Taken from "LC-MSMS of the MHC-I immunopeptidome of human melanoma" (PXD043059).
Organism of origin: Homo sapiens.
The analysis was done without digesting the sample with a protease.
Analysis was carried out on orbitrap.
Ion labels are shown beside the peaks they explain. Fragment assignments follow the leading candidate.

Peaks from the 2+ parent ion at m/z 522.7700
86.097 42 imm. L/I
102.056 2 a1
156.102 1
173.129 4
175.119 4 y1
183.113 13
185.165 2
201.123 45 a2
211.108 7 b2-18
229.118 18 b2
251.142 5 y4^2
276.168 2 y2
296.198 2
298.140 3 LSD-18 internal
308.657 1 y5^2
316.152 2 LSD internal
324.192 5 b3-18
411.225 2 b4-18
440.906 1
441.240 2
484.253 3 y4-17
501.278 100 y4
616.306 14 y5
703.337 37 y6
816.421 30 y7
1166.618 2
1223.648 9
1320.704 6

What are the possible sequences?
EVLSDPQTR
Confidence: very high, 99%
Other possibilities: none in contention